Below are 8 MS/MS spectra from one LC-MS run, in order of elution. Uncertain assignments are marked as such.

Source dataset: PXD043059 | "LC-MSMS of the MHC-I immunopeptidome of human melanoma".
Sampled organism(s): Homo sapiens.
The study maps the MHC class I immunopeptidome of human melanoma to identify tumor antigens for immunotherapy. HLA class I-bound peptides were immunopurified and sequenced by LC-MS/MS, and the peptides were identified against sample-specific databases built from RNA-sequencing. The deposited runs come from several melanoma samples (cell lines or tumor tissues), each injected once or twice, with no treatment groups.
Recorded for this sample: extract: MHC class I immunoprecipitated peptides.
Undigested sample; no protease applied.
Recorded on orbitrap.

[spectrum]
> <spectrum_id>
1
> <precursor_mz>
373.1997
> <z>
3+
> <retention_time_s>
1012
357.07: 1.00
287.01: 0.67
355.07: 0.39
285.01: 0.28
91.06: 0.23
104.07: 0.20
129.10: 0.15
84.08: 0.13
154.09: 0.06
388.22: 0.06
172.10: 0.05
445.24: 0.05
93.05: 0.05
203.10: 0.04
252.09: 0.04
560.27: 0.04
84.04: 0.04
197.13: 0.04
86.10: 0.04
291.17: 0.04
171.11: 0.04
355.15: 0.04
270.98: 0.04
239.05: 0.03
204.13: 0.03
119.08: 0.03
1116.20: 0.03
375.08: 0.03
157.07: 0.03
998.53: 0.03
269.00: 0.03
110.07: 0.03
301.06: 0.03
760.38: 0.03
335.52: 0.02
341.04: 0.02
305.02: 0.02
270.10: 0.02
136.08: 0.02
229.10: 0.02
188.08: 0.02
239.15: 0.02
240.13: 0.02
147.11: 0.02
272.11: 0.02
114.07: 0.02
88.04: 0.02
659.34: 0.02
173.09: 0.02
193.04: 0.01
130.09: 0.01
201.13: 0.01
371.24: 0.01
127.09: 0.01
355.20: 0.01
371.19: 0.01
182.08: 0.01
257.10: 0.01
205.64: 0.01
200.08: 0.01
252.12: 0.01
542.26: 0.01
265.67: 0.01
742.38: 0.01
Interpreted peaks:
| m/z | ion |
|---|---|
| 147.11 | y1 |
| 204.13 | y2 |
| 291.17 | y3 |
| 388.22 | y4 |
| 445.24 | y5 |
| 560.27 | y6 |
| 659.34 | y7 |
| 760.38 | y8 |
| 129.10 | y1-H2O |
| 130.09 | y1-NH3 |
| 371.19 | y4-NH3 |
| 542.26 | y6-H2O |
| 742.38 | y8-H2O |
| 998.53 | y10-H2O |
| 84.08 | immonium K-NH3 |
| 88.04 | immonium D |
Leading candidate: TQKTVDGPSGK - high
Monoisotopic mass: 1116.5775 Da
Explained intensity: 14%
Protein: Glyceraldehyde-3-phosphate dehydrogenase (GAPDH, P04406)

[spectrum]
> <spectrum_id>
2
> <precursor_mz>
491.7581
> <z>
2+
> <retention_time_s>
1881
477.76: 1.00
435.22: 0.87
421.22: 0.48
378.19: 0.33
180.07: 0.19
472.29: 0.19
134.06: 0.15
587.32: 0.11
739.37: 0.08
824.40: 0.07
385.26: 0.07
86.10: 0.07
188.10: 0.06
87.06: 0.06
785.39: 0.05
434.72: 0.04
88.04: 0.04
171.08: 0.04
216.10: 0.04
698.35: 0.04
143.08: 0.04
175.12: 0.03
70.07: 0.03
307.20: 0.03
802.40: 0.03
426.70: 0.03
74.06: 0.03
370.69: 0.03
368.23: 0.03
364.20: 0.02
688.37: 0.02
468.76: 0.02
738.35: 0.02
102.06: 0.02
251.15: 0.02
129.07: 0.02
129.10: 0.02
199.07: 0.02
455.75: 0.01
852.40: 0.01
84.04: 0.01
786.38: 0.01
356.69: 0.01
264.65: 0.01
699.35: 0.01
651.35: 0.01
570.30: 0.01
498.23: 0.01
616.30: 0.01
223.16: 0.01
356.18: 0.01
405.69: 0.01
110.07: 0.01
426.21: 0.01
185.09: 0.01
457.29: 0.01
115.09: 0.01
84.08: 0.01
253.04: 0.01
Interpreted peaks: no ion series assigned
Leading candidate: not identified

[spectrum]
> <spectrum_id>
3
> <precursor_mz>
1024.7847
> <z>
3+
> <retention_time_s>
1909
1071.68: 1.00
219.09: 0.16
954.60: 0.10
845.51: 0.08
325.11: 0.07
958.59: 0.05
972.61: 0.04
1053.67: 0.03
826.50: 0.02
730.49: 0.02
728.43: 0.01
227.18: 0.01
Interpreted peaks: no ion series assigned
Leading candidate: no peptide assigned

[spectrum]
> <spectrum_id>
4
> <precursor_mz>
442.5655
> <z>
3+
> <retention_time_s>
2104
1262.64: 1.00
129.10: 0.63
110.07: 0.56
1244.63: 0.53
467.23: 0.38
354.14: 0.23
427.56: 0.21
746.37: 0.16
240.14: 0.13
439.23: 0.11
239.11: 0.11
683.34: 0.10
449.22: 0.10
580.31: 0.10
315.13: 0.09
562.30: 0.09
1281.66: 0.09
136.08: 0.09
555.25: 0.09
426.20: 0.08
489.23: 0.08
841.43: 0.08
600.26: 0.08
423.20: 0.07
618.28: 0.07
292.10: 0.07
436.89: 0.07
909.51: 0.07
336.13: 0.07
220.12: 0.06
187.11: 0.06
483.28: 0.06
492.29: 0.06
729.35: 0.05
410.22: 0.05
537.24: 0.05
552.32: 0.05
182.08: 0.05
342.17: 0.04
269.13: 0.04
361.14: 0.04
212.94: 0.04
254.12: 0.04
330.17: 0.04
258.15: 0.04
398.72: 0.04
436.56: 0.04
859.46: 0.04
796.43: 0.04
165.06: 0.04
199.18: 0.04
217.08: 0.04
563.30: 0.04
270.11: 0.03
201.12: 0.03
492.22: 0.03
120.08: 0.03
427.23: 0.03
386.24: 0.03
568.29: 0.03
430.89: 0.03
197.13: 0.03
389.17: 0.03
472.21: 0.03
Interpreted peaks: no ion series assigned
Leading candidate: no confident match

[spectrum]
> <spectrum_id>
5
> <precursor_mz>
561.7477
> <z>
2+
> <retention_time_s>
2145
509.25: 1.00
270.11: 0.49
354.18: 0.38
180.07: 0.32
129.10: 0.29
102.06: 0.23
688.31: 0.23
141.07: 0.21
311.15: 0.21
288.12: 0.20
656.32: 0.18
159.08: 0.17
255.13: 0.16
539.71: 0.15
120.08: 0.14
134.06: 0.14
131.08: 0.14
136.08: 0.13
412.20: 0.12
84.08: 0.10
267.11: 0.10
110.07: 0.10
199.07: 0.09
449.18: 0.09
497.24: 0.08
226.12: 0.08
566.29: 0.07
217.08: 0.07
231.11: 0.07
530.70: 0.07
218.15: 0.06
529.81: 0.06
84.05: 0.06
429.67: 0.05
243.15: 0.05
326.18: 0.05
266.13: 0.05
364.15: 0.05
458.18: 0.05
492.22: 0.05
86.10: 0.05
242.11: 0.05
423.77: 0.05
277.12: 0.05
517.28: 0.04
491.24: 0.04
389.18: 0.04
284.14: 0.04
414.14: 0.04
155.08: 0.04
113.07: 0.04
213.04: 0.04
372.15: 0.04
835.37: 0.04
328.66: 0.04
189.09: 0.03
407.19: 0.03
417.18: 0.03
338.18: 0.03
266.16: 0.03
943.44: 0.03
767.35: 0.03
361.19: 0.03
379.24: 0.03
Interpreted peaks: no ion series assigned
Leading candidate: not identified

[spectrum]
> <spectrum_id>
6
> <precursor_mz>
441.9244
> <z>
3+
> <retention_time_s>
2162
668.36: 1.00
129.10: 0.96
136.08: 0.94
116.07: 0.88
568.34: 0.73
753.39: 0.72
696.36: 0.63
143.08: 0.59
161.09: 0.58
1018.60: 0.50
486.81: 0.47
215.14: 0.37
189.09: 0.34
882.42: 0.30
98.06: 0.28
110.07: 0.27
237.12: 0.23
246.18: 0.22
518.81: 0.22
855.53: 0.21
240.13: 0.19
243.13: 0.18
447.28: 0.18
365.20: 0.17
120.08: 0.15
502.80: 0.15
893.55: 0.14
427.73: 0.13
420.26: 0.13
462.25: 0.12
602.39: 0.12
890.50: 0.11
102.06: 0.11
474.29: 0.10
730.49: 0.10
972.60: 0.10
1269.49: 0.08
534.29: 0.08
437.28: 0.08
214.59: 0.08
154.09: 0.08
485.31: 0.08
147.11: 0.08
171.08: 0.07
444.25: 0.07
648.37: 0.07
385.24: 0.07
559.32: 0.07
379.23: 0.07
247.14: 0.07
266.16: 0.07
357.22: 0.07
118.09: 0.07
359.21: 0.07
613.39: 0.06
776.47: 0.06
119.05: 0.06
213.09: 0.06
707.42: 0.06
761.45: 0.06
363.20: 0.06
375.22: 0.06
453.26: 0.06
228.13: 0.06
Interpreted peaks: no ion series assigned
Leading candidate: unassigned

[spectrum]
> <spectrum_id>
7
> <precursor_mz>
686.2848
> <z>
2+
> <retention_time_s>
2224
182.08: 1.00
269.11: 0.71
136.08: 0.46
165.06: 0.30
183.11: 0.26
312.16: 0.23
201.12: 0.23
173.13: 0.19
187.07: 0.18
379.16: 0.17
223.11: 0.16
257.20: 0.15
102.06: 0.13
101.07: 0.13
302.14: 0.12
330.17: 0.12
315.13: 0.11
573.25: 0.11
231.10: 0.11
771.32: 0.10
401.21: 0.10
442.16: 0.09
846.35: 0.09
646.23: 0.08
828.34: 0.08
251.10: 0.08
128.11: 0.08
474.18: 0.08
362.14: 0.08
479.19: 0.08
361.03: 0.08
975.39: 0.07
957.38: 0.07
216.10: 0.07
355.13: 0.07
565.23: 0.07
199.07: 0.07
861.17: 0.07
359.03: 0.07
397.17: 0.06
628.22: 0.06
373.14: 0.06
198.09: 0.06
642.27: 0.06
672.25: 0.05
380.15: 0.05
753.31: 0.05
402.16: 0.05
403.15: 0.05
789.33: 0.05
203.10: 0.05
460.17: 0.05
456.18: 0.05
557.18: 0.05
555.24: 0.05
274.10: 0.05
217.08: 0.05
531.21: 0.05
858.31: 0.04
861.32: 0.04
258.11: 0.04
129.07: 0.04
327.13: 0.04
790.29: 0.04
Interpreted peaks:
| m/z | ion |
|---|---|
| 182.08 | y1 |
| 269.11 | y2 |
| 397.17 | y3 |
| 201.12 | b2 |
| 330.17 | b3 |
| 401.21 | b4 |
| 573.25 | b6 |
| 789.33 | b8 |
| 846.35 | b9 |
| 975.39 | b10 |
| 251.10 | y2-H2O |
| 379.16 | y3-H2O |
| 380.15 | y3-NH3 |
| 565.23 | y5-H2O |
| 183.11 | b2-H2O |
| 312.16 | b3-H2O |
| 555.24 | b6-H2O |
| 642.27 | b7-H2O |
| 771.32 | b8-H2O |
| 828.34 | b9-H2O |
| 957.38 | b10-H2O |
| 173.13 | a2 |
| 129.07 | int(AG) |
| 187.07 | int(EG) |
| 198.09 | int(QS-H2O) |
| 199.07 | int(SE-H2O) |
| 203.10 | int(TE-CO) |
| 216.10 | int(QS) |
| 217.08 | int(SE) |
| 231.10 | int(TE) |
| 258.11 | int(EQ) |
| 274.10 | int(SEG) |
| 302.14 | int(TEA) |
| 315.13 | int(GEQ) |
| 373.14 | int(EAGD) |
| 402.16 | int(GEQS) |
| 403.15 | int(SEGE) |
| 102.06 | immonium E |
| 136.08 | immonium Y |
Leading candidate: VTEAGDSEGEQSY - very high
Monoisotopic mass: 1370.5474 Da
Explained intensity: 73%
Protein: Synemin (SYNM, O15061)

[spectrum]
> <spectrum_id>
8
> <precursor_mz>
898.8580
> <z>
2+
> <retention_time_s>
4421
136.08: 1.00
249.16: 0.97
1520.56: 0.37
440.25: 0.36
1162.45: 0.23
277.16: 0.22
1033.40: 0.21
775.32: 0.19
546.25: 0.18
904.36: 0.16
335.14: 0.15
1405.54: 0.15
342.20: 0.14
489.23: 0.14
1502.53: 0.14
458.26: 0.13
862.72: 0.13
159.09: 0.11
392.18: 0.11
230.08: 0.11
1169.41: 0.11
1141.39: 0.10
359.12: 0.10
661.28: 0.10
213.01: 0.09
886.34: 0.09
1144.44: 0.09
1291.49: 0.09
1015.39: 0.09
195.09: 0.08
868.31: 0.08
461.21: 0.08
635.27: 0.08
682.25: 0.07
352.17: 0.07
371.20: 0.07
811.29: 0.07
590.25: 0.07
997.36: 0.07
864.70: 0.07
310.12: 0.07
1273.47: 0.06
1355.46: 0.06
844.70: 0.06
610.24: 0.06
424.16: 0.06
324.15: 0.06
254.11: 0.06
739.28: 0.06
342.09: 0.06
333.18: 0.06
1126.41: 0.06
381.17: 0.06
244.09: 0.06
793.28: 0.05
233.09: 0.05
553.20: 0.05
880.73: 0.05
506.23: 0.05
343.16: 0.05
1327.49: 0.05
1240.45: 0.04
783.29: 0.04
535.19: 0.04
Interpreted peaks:
| m/z | ion |
|---|---|
| 352.17 | y2 |
| 489.23 | y3 |
| 546.25 | y4 |
| 661.28 | y5 |
| 775.32 | y6 |
| 904.36 | y7 |
| 1033.40 | y8 |
| 1162.45 | y9 |
| 1291.49 | y10 |
| 1405.54 | y11 |
| 1520.56 | y12 |
| 277.16 | b2 |
| 392.18 | b3 |
| 506.23 | b4 |
| 635.27 | b5 |
| 886.34 | y7-H2O |
| 1015.39 | y8-H2O |
| 1144.44 | y9-H2O |
| 1273.47 | y10-H2O |
| 249.16 | a2 |
| 195.09 | int(GH) |
| 230.08 | int(DN) |
| 244.09 | int(NE) |
| 310.12 | int(DGH) |
| 324.15 | int(HW) |
| 343.16 | int(LDN) |
| 359.12 | int(DNE) |
| 381.17 | int(GHW) |
| 424.16 | int(NDGH) |
| 136.08 | immonium Y |
| 159.09 | immonium W |
Leading candidate: YLDNEEEENDGHWF - very high
Monoisotopic mass: 1795.6962 Da
Explained intensity: 66%
Protein: Synemin (SYNM, O15061)